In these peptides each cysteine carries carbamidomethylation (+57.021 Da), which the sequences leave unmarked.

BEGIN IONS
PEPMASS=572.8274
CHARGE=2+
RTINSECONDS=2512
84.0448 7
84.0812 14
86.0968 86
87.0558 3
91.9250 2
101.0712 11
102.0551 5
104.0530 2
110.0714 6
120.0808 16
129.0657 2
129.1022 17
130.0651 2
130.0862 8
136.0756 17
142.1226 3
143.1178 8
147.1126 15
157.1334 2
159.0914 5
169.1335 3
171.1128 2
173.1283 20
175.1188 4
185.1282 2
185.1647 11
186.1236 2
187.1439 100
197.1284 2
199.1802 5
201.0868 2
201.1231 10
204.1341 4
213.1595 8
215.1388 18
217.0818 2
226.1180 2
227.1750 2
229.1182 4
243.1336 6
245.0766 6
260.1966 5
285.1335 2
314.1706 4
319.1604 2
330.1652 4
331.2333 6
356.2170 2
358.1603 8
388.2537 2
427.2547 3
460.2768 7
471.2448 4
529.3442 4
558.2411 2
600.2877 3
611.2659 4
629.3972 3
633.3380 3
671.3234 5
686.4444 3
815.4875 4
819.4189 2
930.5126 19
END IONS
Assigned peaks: 147.1126 is y1 +K; 260.1966 is y2 +I; 331.2333 is y3 +A; 460.2768 is y4 +E; 686.4444 is y6 +LI; 815.4875 is y7 +E; 930.5126 is y8 +D; 215.1388 is b2 +TL; 330.1652 is b3 +D; 129.1022 is y1-18; 130.0862 is y1-17; 197.1284 is b2-18; 187.1439 is a2; 157.1334 is int AI-28; 185.1282 is int AI; 199.1802 is int LI-28; 201.0868 is int EA; 201.1231 is int LD-28; 217.0818 is int DE-28; 227.1750 is int LI; 229.1182 is int LD; 243.1336 is int EL; 245.0766 is int DE; 314.1706 is int IEA; 356.2170 is int ELI; 358.1603 is int LDE; 427.2547 is int LIEA; 471.2448 is int LDEL; 84.0448 is immonium E-18; 84.0812 is immonium K-17; 86.0968 is immonium L/I; 102.0551 is immonium E
Ranked matches:
  TLDELIEAIK (0.99)
Molecular formula: C51H89N11O18 | Calculated monoisotopic mass: 1143.6387 Da | Error: +1.3 ppm | Intensity explained: 70% | Cleavages seen: 7 of 9 | Precursor neutral mass: 1143.640 Da | Order not shown by the fragments: T1-L2

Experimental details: A cellulose-degrading, methane-producing microbial consortium (SEM1b) enriched from a biogas reactor was grown on spruce cellulose and sampled over its life cycle at eight time points in triplicate flasks. Metaproteomics, with metatranscriptomics and metabolomics, was used to estimate absolute protein and RNA levels and protein-to-RNA ratios per population over time. Digestion enzyme: trypsin. Spectra from Q Exactive, fragmentation method HCD.